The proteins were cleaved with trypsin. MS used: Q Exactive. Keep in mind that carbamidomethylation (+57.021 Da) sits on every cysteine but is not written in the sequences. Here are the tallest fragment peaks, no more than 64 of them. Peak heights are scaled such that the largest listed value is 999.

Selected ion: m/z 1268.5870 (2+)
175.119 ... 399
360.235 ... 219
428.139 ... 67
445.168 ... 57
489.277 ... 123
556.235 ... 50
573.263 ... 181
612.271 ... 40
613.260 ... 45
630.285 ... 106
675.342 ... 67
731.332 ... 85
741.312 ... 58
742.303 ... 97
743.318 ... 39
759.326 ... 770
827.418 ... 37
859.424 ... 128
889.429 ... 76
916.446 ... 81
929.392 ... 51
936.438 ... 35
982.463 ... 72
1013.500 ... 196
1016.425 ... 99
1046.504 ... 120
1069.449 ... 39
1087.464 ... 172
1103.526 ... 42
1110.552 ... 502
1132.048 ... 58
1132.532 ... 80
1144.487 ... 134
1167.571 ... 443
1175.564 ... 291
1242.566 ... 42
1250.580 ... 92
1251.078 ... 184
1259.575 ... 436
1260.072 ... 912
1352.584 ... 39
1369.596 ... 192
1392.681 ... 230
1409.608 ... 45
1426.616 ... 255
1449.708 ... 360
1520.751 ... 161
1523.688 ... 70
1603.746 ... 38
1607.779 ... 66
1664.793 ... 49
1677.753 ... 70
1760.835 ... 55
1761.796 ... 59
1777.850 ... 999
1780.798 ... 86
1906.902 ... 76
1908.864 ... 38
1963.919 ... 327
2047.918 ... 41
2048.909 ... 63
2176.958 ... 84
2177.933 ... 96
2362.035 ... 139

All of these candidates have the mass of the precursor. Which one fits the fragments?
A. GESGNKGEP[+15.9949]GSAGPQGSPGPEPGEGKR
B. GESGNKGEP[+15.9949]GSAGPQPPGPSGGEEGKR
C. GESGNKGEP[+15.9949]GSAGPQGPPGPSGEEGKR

C, which is GESGNKGEP[+15.9949]GSAGPQGPPGPSGEEGKR. The matched b and y ions number 32 for A, 32 for B and 38 for C.

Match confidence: very likely
Peak identities: 175.119 -> y1+, 360.235 -> y3+, 428.139 -> b5-NH3+, 445.168 -> b5+, 489.277 -> y4+, 556.235 -> b6-NH3+, 573.263 -> b6+, 612.271 -> b7-H2O+, 613.260 -> b7-NH3+, 630.285 -> b7+, 675.342 -> y6+, 731.332 -> a8+, 741.312 -> b8-H2O+, 742.303 -> b8-NH3+, 759.326 -> b8+, 859.424 -> y8+, 889.429 -> y19++, 916.446 -> y9+, 929.392 -> b10+, 982.463 -> y21++, 1013.500 -> y10+, 1016.425 -> b11+, 1046.504 -> y22++, 1069.449 -> b12-H2O+, 1087.464 -> b12+, 1103.526 -> y23++, 1110.552 -> y11+, 1132.048 -> y24++, 1144.487 -> b13+, 1167.571 -> y12+, 1175.564 -> y25++, 1259.575 -> precursor-H2O++, 1260.072 -> precursor-NH3++, 1352.584 -> b15-NH3+, 1369.596 -> b15+, 1392.681 -> y14+, 1409.608 -> b16-NH3+, 1426.616 -> b16+, 1449.708 -> y15+, 1520.751 -> y16+, 1523.688 -> b17+, 1607.779 -> y17+, 1664.793 -> y18+, 1677.753 -> b19+, 1760.835 -> y19-NH3+, 1777.850 -> y19+, 1906.902 -> y20+, 1963.919 -> y21+, 2047.918 -> b23+, 2048.909 -> b23+ iso1, 2176.958 -> b24+, 2362.035 -> b26+